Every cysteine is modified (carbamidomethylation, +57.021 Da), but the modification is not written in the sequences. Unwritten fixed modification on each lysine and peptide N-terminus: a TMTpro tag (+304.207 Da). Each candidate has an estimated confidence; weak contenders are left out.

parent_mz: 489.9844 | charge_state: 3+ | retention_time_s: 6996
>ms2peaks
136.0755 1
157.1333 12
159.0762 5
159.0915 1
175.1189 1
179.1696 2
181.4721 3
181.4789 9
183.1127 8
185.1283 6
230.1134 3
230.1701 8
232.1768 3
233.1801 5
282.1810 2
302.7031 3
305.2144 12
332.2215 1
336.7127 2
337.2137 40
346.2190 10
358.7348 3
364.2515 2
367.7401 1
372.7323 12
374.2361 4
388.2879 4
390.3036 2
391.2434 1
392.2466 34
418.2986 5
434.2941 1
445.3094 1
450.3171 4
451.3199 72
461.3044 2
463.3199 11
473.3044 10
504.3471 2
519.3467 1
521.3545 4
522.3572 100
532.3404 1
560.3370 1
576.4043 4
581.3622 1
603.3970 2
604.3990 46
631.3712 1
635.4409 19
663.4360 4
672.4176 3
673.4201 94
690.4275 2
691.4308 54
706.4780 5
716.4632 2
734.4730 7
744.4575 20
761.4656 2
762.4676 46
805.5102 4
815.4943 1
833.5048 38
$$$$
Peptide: SVLSAALAK, firm
Modifications: only the fixed ones | Precursor mass error: -0.3 ppm | Backbone bonds with an ion: 7 of 8 | Species: Mus musculus | Measured neutral mass: 1466.931 Da | Residues the ladder does not order: V2-L3
Ions assigned:
AL-CO internal 157.1333
SA internal 159.0762
AL internal 185.1283
SAA internal 230.1134
whole tag 305.2144
a1 364.2515
b1 392.2466
y1-NH3 434.2941
y1 451.3199
a2 463.3199
b2-H2O 473.3044
y2-H2O 504.3471
y2 522.3572
a3 576.4043
b3 604.3990
y3 635.4409
a4 663.4360
b4-H2O 673.4201
b4 691.4308
y4 706.4780
precursor^2 734.4730
b5-H2O 744.4575
b5 762.4676
a6 805.5102
b6-H2O 815.4943
b6 833.5048

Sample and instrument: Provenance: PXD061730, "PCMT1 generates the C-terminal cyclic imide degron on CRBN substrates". Species in the dataset: Homo sapiens and Mus musculus. Conditions of this sample: run type: fraction series; material: hippocampus; tmt channels: wild type and Crbn knockout mice (4 each); fraction: 10. The digestion used trypsin. The instrument in this experiment was Orbitrap Eclipse; ions were fragmented by HCD.